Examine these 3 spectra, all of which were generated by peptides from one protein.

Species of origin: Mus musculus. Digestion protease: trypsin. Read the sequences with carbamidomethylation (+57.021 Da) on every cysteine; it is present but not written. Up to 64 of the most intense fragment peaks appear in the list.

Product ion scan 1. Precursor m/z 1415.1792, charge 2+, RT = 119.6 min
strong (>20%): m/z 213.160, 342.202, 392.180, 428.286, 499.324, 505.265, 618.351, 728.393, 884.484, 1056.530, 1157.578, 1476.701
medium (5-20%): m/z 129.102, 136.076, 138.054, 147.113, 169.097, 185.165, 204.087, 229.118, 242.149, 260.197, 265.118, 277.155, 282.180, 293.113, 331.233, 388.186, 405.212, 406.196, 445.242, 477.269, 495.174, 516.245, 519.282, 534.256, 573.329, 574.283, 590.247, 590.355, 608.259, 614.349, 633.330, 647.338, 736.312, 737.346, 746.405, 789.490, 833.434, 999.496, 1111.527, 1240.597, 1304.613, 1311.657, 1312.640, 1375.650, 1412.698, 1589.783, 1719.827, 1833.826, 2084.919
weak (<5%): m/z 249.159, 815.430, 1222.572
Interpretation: IVEYLQSYDEITAM(ox)TGDGVNDAPALK (confidence 99%)
Assigned peaks: 147.113 (y1); 260.197 (y2); 331.233 (y3); 428.286 (y4); 499.324 (y5); 614.349 (y6); 728.393 (y7); 884.484 (y9); 1056.530 (y11); 1157.578 (y12); 1304.613 (y13); 1375.650 (y14); 1476.701 (y15); 1589.783 (y16); 213.160 (b2); 342.202 (b3); 505.265 (b4); 618.351 (b5); 746.405 (b6); 833.434 (b7); 1111.527 (b9); 129.102 (y1-H2O); 1311.657 (y14-CH4SO); 1412.698 (y15-CH4SO); 815.430 (b7-H2O); 1222.572 (b10-H2O); 2084.919 (b19-NH3); 185.165 (a2); 477.269 (a4); 590.355 (a5); 169.097 (AP internal); 229.118 (VE internal); 242.149 (LQ internal); 249.159 (YL-CO internal); 265.118 (EY-CO internal); 277.155 (YL internal); 282.180 (PAL internal); 293.113 (EY internal); 388.186 (EYL-H2O internal); 392.180 (VEY internal); 405.212 (YLQ internal); 406.196 (EYL internal); 495.174 (SYDE internal); 534.256 (EYLQ internal); 136.076 (immonium Y)

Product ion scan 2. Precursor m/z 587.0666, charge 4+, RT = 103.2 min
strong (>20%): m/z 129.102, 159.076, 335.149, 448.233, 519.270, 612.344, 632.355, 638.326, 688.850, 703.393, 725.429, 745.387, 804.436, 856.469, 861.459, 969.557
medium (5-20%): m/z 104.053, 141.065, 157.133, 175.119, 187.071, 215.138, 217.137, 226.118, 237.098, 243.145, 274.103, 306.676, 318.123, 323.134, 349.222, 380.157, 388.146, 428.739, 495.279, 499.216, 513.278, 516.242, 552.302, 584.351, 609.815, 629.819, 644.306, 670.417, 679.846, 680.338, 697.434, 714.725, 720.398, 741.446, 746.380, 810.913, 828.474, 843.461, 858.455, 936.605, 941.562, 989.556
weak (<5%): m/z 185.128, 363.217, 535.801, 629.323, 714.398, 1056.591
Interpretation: DAGIRVIMITGDNKGTAIAICR (confidence 99%)
Assigned peaks: 175.119 (y1); 335.149 (y2); 448.233 (y3); 519.270 (y4); 632.355 (y5); 703.393 (y6); 804.436 (y7); 861.459 (y8); 989.556 (y9); 495.279 (y9^2+); 552.302 (y10^2+); 609.815 (y11^2+); 638.326 (y12^2+); 688.850 (y13^2+); 745.387 (y14^2+); 810.913 (y15^2+); 720.398 (y20^3+); 187.071 (b2); 513.278 (b5); 612.344 (b6); 306.676 (b6^2+); 725.429 (b7); 363.217 (b7^2+); 856.469 (b8); 428.739 (b8^2+); 969.557 (b9); 535.801 (b10^2+); 318.123 (y2-NH3); 629.323 (y12-H2O^2+); 629.819 (y12-NH3^2+); 679.846 (y13-H2O^2+); 680.338 (y13-NH3^2+); 858.455 (y16-H2O^2+); 159.076 (a2); 584.351 (a6); 697.434 (a7); 828.474 (a8); 941.562 (a9); 157.133 (AI-CO internal); 185.128 (AI internal); 215.138 (IT internal); 243.145 (NK internal); 274.103 (TGD internal); 388.146 (TGDN internal); 104.053 (immonium M)

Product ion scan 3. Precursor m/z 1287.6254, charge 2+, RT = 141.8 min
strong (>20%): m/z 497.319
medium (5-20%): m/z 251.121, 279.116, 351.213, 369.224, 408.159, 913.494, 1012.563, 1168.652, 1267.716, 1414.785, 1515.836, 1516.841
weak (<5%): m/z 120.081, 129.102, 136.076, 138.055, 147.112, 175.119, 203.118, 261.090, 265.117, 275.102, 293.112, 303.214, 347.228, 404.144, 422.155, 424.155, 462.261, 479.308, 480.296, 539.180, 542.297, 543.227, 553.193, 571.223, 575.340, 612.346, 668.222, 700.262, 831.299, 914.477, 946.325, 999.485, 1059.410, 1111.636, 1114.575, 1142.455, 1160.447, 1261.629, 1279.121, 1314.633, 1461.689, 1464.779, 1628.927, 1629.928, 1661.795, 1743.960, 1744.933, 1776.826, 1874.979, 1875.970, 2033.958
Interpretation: FMEYEMDLTFVGVVGMLDPPRK (confidence 99%)
Assigned peaks: 147.112 (y1); 303.214 (y2); 497.319 (y4); 612.346 (y5); 913.494 (y8); 1012.563 (y9); 1111.636 (y10); 1168.652 (y11); 1267.716 (y12); 1414.785 (y13); 1515.836 (y14); 1628.927 (y15); 1743.960 (y16); 1874.979 (y17); 279.116 (b2); 408.159 (b3); 571.223 (b4); 700.262 (b5); 831.299 (b6); 946.325 (b7); 1059.410 (b8); 1160.447 (b9); 129.102 (y1-H2O); 479.308 (y4-H2O); 480.296 (y4-NH3); 1142.455 (b9-H2O); 251.121 (a2); 543.227 (a4); 1279.121 (prec-NH3^2+); 261.090 (ME internal); 265.117 (EY-CO internal); 275.102 (EY-H2O internal); 293.112 (EY internal); 351.213 (PPR internal); 404.144 (EYE-H2O internal); 422.155 (EYE internal); 424.155 (MEY internal); 539.180 (YEMD internal); 553.193 (MEYE internal); 120.081 (immonium F); 136.076 (immonium Y); 1516.841 (y14 isotope); 1629.928 (y15 isotope); 1875.970 (y17 isotope)

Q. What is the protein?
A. Sarcoplasmic/endoplasmic reticulum calcium ATPase 1 (Atp2a1, Q8R429).

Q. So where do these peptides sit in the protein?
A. FMEYEMDLTFVGVVGMLDPPRK (584-605), DAGIRVIMITGDNKGTAIAICR (616-637), IVEYLQSYDEITAMTGDGVNDAPALK (687-712).

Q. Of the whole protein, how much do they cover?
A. They account for 70 of the protein's 994 residues (7%).